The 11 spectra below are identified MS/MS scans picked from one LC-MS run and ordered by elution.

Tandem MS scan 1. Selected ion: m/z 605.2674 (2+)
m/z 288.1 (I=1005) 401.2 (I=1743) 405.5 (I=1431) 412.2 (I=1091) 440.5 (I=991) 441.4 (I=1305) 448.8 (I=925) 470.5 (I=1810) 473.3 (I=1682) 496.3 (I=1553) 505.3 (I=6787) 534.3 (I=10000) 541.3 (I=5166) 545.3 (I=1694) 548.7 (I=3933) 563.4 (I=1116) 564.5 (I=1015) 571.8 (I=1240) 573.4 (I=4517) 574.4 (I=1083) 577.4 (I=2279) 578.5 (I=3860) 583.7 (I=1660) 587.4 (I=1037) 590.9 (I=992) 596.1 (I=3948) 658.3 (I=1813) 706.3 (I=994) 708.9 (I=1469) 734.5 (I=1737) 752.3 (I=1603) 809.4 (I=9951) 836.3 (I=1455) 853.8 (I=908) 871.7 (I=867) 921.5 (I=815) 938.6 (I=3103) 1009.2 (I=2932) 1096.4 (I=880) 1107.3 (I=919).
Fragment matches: 534.3 y4 | 752.3 y6 +M(+15.99)A | 809.4 y7 +G | 405.5 y7^2+ | 938.6 y8 +E | 505.3 y9^2+ +A | 1096.4 y10 +S | 548.7 y10^2+ | 401.2 b4 | 658.3 b7-18 | 596.1 precursor-18^2+
Putative peptide: ISAEGM(+15.99)APM(+15.99)DR (very high, 99%)

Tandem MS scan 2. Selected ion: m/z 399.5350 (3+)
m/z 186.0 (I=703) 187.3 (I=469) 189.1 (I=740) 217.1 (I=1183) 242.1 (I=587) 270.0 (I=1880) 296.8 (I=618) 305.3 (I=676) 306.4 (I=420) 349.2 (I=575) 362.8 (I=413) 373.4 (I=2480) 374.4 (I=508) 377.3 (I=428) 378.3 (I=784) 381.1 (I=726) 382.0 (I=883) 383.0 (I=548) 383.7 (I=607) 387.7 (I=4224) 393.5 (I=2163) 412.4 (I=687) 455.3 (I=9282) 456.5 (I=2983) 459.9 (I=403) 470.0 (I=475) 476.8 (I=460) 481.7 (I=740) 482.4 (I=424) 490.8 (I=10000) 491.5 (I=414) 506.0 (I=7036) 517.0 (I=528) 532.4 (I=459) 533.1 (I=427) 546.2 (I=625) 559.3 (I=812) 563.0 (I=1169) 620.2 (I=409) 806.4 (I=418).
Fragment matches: 349.2 y7^2+ | 455.3 y9^2+ +PD | 490.8 y10^2+ +A | 217.1 b2 +DT | 270.0 b3-18 | 189.1 a2 | 559.3 a6 | 393.5 precursor-18^3+
Putative peptide: DTAPDSGLGHVK (high, 90%)

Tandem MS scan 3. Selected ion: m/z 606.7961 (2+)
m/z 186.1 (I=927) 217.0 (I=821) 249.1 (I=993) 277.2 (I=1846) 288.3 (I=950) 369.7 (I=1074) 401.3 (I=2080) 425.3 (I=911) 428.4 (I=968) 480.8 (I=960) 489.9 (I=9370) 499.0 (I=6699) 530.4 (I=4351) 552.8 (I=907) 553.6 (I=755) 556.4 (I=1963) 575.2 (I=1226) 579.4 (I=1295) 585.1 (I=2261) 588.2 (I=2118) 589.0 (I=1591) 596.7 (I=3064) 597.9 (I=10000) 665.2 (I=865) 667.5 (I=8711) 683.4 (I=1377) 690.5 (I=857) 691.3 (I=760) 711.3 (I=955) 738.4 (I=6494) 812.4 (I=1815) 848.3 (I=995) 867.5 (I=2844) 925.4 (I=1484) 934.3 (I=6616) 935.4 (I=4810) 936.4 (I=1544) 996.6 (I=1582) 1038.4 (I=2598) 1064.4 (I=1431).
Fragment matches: 288.3 y2 +LR | 401.3 y3 +L | 530.4 y4 +E | 667.5 y5 +H | 738.4 y6 +A | 369.7 y6^2+ | 867.5 y7 +E | 996.6 y8 +E | 499.0 y8^2+ | 556.4 y9^2+ +D | 217.0 b2 +TD | 683.4 b6 | 812.4 b7 +E | 925.4 b8 +L | 1038.4 b9 +L | 425.3 y7-18^2+ | 489.9 y8-18^2+ | 597.9 precursor-18^2+
Putative peptide: TDEEAHELLR (very high, 99%)

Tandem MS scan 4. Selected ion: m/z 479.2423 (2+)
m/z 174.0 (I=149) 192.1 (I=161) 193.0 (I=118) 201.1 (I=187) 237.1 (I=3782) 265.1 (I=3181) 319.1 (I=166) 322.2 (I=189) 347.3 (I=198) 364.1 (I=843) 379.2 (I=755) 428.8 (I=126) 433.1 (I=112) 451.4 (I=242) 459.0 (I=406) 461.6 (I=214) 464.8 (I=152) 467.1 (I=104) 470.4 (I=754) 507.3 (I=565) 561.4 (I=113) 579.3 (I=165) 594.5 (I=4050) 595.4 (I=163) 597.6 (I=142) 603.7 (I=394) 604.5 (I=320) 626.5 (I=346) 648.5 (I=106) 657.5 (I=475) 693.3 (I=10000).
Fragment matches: 322.2 y2 +FR | 379.2 y3 +G | 507.3 y4 +Q | 594.5 y5 +S | 693.3 y6 +V | 265.1 b2 +TY | 364.1 b3 +V | 451.4 b4 +S | 237.1 a2 | 470.4 precursor-18^2+ | 595.4 y5 isotope
Putative peptide: TYVSQGFR (very high, 99%)

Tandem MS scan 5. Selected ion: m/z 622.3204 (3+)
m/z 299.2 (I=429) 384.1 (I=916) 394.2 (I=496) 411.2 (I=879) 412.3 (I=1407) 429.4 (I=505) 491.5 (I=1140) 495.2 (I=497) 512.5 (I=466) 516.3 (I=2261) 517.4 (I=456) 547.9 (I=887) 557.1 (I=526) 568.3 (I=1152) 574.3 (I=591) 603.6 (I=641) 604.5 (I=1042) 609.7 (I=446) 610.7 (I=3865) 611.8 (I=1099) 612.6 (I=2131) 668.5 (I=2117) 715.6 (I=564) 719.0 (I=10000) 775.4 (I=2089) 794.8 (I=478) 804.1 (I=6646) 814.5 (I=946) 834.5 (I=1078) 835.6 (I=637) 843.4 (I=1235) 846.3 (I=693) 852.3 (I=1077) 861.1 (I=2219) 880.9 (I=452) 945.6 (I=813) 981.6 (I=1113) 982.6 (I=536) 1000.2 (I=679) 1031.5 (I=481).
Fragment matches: 547.9 y10^2+ | 668.5 y12^2+ +LQ | 719.0 y13^2+ +T | 775.4 y14^2+ +L | 804.1 y15^2+ +G | 861.1 y16^2+ +N | 429.4 b5 | 299.2 b4-17 | 411.2 b5-18 | 412.3 b5-17 or y7^2+
Putative peptide: SGNGLTLQVGDTADKFNK (high, 90%)

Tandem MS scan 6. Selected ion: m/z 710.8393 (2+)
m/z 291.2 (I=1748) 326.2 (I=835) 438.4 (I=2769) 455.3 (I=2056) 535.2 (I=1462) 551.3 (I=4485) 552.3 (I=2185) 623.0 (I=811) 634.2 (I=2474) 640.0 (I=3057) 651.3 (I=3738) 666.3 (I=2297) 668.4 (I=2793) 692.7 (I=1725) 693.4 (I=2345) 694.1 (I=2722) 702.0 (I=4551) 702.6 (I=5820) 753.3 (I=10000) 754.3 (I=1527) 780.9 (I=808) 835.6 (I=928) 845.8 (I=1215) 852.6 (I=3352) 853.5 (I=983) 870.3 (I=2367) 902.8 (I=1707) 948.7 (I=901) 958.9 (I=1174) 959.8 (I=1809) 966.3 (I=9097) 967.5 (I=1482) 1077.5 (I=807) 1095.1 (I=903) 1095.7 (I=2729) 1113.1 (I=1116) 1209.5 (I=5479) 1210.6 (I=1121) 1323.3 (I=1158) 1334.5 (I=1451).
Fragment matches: 291.2 y3 +GSK | 438.4 y4 +F | 551.3 y5 +L | 666.3 y6 +D | 753.3 y7 +S | 852.6 y8 +V | 966.3 y9 +N | 1095.7 y10 +E | 1209.5 y11 +N | 326.2 b3 +PNN | 455.3 b4 +E | 668.4 b6 +NV | 870.3 b8 +SD | 1077.5 y10-18 | 651.3 b6-17 | 702.0 precursor-18^2+ | 754.3 y7 isotope | 853.5 y8 isotope | 967.5 y9 isotope | 1210.6 y11 isotope
Putative peptide: PNNENVSDLFGSK (very high, 99%)

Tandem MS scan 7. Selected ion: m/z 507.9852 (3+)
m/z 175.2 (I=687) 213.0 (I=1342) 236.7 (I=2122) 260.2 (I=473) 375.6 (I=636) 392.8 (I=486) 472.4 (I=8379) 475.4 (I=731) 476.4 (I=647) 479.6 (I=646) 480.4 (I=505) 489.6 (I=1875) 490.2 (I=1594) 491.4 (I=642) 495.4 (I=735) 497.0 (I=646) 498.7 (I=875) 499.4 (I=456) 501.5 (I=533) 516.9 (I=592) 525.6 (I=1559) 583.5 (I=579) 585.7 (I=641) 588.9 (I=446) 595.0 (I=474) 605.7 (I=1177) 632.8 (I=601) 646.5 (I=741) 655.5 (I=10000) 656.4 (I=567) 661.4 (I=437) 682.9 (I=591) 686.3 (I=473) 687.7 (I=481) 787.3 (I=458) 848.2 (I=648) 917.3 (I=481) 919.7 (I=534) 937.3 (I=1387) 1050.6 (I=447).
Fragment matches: 175.2 y1 +R | 472.4 y4 +PVT | 236.7 y4^2+ | 605.7 y11^2+ | 655.5 y12^2+ +V | 1050.6 b10 | 919.7 b9-18 | 213.0 b2 or b4^2+ | 525.6 a5 or b10^2+
Putative peptide: VLVLKPDATLPVTR (very high, 99%)

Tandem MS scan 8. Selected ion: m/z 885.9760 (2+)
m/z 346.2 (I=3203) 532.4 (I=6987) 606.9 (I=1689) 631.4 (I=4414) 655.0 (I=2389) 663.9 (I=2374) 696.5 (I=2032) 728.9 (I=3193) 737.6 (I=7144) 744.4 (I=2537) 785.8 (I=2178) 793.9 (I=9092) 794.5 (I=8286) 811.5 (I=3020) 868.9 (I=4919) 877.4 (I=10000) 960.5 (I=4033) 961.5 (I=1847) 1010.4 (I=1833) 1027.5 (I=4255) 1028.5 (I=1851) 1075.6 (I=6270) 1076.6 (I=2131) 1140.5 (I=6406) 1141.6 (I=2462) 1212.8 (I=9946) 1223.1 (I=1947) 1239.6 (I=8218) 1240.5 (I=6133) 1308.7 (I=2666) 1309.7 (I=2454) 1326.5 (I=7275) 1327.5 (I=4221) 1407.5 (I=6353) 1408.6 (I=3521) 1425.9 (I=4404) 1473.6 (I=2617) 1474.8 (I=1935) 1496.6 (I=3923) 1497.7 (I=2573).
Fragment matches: 346.2 y3 +AQK | 532.4 y5 +SV | 631.4 y6 +V | 744.4 y7 +I | 960.5 y9 +SE | 1075.6 y10 +D | 1212.8 y11 +H | 606.9 y11^2+ | 1326.5 y12 +N | 1473.6 y13 +F | 737.6 y13^2+ | 793.9 y14^2+ +L | 696.5 b6 | 811.5 b7 +D | 1027.5 b9 +SE | 1140.5 b10 +I | 1239.6 b11 +V | 1425.9 b13 +SV | 1496.6 b14 +A | 1010.4 b9-17 | 655.0 y12-18^2+ or b12-18^2+ | 663.9 y12^2+ or b12^2+ | 1308.7 b12-18 or y12-18 | 961.5 y9 isotope | 1028.5 b9 isotope | 1076.6 y10 isotope | 1141.6 b10 isotope | 1240.5 b11 isotope | 1327.5 y12 isotope | 1474.8 y13 isotope | 1497.7 b14 isotope
Putative peptide: AILFNHDSEIVSVAQK (very high, 99%)

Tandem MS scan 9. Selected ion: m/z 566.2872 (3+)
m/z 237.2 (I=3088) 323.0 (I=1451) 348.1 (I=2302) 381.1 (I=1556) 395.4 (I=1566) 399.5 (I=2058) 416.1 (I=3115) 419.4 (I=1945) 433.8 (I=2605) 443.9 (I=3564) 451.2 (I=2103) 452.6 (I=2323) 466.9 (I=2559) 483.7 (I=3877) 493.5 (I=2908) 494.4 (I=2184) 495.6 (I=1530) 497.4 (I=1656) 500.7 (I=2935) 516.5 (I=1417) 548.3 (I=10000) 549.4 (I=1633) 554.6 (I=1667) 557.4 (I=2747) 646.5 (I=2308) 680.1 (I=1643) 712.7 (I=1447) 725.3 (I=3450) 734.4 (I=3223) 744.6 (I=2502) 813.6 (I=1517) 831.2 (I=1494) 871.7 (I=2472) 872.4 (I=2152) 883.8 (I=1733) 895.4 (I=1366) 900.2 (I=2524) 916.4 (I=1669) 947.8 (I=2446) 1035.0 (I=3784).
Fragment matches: 680.1 y6 | 433.8 y8^2+ +SV | 483.7 y9^2+ +V | 348.1 b3 +VTM(+15.99) | 416.1 b8^2+ | 548.3 y5-17 | 549.4 y5-17 isotope
Putative peptide: VTM(+15.99)PISSVSVDAFEAK (high, 90%)

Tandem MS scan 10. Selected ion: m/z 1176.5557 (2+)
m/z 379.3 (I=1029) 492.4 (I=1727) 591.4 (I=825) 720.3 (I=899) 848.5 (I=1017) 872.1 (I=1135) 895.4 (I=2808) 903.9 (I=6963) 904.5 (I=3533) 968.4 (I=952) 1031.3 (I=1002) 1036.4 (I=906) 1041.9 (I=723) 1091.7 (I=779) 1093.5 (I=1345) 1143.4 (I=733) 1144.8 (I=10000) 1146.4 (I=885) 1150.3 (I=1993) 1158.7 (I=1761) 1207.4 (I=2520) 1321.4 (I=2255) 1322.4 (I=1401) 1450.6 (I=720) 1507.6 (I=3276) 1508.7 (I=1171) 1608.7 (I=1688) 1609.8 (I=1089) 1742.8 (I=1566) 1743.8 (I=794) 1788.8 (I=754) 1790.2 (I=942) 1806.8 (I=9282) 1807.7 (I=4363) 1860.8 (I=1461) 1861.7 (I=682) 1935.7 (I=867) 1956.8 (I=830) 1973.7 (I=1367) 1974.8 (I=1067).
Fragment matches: 379.3 y3 +GM(+15.99)R | 492.4 y4 +L | 591.4 y5 +V | 720.3 y6 +E | 848.5 y7 +Q | 1036.4 y9 +GM | 1093.5 y10 +G | 1150.3 y11 +G | 1207.4 y12 +G | 1321.4 y13 +N | 1450.6 y14 +E | 1507.6 y15 +G | 1608.7 y16 +T | 1806.8 y18 +PT | 903.9 y18^2+ | 1935.7 y19 +E | 968.4 y19^2+ | 1041.9 y20^2+ +F | 1091.7 y21^2+ +V | 1031.3 b10 | 1860.8 b19 | 1973.7 b20 +L | 1788.8 y18-18 | 1956.8 b20-17 | 1322.4 y13 isotope | 1508.7 y15 isotope | 1609.8 y16 isotope | 1807.7 y18 isotope | 1861.7 b19 isotope | 1974.8 b20 isotope
Putative peptide: IGVFEPTTGENGGGGMQEVLGM(+15.99)R (very high, 99%)

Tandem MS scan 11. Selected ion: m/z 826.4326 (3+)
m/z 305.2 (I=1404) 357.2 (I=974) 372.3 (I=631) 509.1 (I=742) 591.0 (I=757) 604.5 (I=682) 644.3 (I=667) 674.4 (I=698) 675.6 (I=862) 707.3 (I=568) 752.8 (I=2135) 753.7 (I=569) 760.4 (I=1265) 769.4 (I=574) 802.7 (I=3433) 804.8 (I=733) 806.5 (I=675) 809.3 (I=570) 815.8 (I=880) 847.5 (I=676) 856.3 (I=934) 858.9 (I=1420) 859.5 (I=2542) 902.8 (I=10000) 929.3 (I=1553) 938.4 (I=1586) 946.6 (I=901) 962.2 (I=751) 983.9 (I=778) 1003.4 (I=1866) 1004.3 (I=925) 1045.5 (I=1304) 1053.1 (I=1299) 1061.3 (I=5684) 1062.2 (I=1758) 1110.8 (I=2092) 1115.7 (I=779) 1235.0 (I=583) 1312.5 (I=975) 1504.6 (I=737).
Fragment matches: 604.5 y11^2+ | 1504.6 y14 +PSL | 752.8 y14^2+ | 802.7 y15^2+ +V | 858.9 y16^2+ +I | 902.8 y17^2+ +S | 938.4 y18^2+ +A | 1003.4 y19^2+ +M | 1061.3 y20^2+ +D | 1110.8 y21^2+ +V | 357.2 b4 | 674.4 b7 +DMA | 929.3 y18-18^2+ | 856.3 b9-18
Putative peptide: AGEVDMASIVPSLTSQKVDGMTLK (high, 90%)

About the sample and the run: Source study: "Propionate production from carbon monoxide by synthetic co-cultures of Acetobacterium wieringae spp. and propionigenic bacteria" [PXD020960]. The study's record names Acetobacterium wieringae and Anaerotignum neopropionicum DSM 3847. Cleavage enzyme: trypsin. The instrument in this experiment was LTQ Orbitrap; ions were fragmented by CID. Expect fragment mass errors of up to 0.5 m/z.